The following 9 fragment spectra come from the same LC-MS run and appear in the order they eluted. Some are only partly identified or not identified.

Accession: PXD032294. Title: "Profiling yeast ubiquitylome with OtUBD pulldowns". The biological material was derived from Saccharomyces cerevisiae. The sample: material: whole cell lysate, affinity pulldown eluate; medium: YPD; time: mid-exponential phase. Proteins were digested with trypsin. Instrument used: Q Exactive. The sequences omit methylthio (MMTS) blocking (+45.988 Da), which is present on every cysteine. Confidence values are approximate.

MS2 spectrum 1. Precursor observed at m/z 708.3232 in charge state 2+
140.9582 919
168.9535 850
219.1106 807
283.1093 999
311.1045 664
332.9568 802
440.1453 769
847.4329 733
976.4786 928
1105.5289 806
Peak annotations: 283.11 is a2; 311.10 is b2; 440.15 is b3; 976.48 is y9; 1105.53 is y10
Peptide matches:
- M(+15.99)YEEASGKEVEK (60%)

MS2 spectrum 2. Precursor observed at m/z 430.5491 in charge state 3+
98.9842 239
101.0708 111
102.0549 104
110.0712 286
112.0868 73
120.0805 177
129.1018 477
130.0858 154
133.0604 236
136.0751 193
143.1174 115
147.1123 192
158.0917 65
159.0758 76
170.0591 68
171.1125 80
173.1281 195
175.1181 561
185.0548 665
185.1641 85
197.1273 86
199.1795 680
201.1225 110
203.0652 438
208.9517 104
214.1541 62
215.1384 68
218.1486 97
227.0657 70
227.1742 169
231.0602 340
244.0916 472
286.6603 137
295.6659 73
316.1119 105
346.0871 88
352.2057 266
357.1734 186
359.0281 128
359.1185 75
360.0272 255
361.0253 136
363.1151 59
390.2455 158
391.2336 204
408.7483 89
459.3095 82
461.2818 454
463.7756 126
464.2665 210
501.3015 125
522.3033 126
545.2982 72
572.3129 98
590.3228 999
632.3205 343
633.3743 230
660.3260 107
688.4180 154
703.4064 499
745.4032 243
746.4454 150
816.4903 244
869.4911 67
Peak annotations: 101.07 is Imm-Q; 102.05 is Imm-E; 112.09 is Imm-R-NH3; 158.09 is y1-NH3; 175.12 is y1; 203.07 is a2; 231.06 is b2; 286.66 is y5-H2O++; 295.67 is y5++; 346.09 is b3; 352.21 is y6++; 357.17 is internal DQL; 359.12 is internal DDQ; 390.25 is y3; 408.75 is y7++; 461.28 is y4; 463.78 is y8-H2O++; 464.27 is y8-NH3++; 572.31 is y5-H2O; 590.32 is y5; 703.41 is y6; 816.49 is y7
Peptide matches:
- DDDQLIEASKR (99%)
Error: -0.3 ppm
Source protein: Aromatic amino acid aminotransferase 2 (ARO9, P38840)
Taxon: Saccharomyces cerevisiae

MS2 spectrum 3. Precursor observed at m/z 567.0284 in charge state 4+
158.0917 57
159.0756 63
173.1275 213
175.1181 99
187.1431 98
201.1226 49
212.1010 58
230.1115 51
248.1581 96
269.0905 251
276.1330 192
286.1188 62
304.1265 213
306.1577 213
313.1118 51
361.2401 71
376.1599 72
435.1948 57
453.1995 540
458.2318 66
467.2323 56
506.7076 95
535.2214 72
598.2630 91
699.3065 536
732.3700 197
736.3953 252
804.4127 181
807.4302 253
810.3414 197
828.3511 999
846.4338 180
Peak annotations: 248.16 is y2; 361.24 is y3; 732.37 is b7; 736.40 is y6; 807.43 is y7
Peptide matches:
- KKMDASAPNESNNAANNFLTK (90%)
Error: -0.5 ppm
Source protein: Arrestin-related trafficking adapter 3 (ALY2, P47029)
Taxon: Saccharomyces cerevisiae

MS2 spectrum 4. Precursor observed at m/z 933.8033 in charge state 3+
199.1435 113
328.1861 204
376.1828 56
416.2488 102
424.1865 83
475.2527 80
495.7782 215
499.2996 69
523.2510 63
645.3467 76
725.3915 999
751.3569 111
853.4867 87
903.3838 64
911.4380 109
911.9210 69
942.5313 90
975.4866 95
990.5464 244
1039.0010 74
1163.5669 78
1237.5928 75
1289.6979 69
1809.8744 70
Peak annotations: 199.14 is b2; 328.19 is b3; 376.18 is internal VEF; 424.19 is internal EFF; 475.25 is b4; 495.78 is y8++; 499.30 is y4; 523.25 is internal VEFF; 645.35 is y11++; 725.39 is y6; 751.36 is b6; 853.49 is y7; 911.44 is y16++; 975.49 is y17++; 990.55 is y8; 1289.70 is y11; 1809.87 is b16
Peptide matches:
- VVEFFEVKNDSTDLADHKPENPIR (90%)
Error: +0.2 ppm
Source protein: Uridine permease (FUI1, P38196)
Taxon: Saccharomyces cerevisiae

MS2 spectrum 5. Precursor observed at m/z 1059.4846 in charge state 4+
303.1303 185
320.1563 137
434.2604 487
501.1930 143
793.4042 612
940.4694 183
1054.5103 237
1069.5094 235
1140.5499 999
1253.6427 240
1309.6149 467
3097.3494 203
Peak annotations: 303.13 is b3; 434.26 is y4; 501.19 is b5-NH3; 793.40 is y7; 940.47 is y8; 1069.51 is y9; 1140.55 is y10; 1253.64 is y11
Peptide matches:
- STNQSNENDQSSLSQHNEKPGSAQFEHIAEFPFDSTVK (60%)

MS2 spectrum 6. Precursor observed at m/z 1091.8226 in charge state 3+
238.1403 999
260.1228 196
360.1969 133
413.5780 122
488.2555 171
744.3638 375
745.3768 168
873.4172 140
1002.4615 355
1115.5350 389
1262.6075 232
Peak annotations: 360.20 is y3; 488.26 is y4; 744.36 is y6; 873.42 is y7; 1002.46 is y8; 1115.54 is y9; 1262.61 is y10
Peptide matches:
- M(+15.99)NVAYHSTNELSNDASNFFLEEQQQGQR (90%)
Error: +0.9 ppm
Source protein: Serine/threonine-protein kinase AKL1 (AKL1, P38080)
Taxon: Saccharomyces cerevisiae

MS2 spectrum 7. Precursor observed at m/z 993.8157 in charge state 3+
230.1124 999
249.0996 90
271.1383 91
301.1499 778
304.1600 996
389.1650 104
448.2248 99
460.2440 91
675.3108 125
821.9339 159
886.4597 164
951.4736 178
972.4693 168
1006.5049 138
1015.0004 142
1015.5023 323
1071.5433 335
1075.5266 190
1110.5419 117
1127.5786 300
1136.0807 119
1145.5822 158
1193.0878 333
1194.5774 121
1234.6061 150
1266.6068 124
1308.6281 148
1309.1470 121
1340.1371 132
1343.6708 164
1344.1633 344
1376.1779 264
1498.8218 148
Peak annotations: 230.11 is b2; 301.15 is b3; 304.16 is y2; 675.31 is y6; 821.93 is y14++; 886.46 is y15++; 1015.00 is y17++; 1015.50 is y17++ isotope; 1071.54 is y18++; 1127.58 is y10-H2O; 1145.58 is y10; 1193.09 is y20++; 1234.61 is y21-CH4SO++; 1266.61 is y21++; 1340.14 is y22++
Peptide matches:
- TQAFM(+15.99)DQLQEENNIRPIFIAANDER (90%)
Error: +2.0 ppm
Source protein: Mitofusin FZO1 (FZO1, P38297)
Taxon: Saccharomyces cerevisiae

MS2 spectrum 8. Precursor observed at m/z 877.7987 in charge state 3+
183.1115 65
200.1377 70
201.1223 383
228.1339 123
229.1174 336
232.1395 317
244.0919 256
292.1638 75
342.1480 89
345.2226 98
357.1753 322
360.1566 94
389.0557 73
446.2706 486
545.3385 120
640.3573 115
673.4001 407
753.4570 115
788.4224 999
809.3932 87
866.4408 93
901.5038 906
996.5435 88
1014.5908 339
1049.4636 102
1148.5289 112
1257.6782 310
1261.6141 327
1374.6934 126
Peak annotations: 200.14 is internal IN-CO; 201.12 is a2; 228.13 is internal IN; 229.12 is b2; 232.14 is y2; 244.09 is internal NE; 342.15 is b3-H2O; 345.22 is y3; 357.18 is internal INE; 360.16 is b3; 446.27 is y4; 545.34 is y5; 673.40 is y6; 788.42 is y7; 809.39 is b14++; 901.50 is y8; 1014.59 is y9; 1049.46 is b9; 1148.53 is b10; 1257.68 is y11; 1261.61 is b11; 1374.69 is b12
Peptide matches:
- EVMFDPSKDVLINELLDQVTLGR (99%)
Error: +4.4 ppm
Source protein: Cell division control protein 53 (CDC53, Q12018)
Taxon: Saccharomyces cerevisiae

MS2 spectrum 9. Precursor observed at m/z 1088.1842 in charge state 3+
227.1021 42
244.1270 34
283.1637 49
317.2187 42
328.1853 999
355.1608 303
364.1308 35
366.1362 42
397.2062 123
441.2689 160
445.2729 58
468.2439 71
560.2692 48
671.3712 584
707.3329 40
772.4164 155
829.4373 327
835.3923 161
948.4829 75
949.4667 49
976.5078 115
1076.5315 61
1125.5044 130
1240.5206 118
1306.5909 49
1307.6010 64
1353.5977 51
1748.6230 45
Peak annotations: 227.10 is internal PE; 317.22 is y3; 328.19 is b3; 355.16 is internal PEQ; 397.21 is internal PLGE; 441.27 is b4; 445.27 is y4; 468.24 is internal PEQI; 560.27 is internal PLGEY; 671.37 is y6; 707.33 is internal PLGEYF; 772.42 is y7; 829.44 is y8; 976.51 is y9; 1125.50 is y10; 1240.52 is y11; 1353.60 is y12
Peptide matches:
- DVLIPLGEYFQIQDDYLDCFGTPEQIGK (90%)
Error: +1.8 ppm
Source protein: Farnesyl pyrophosphate synthase (ERG20, P08524)
Taxon: Saccharomyces cerevisiae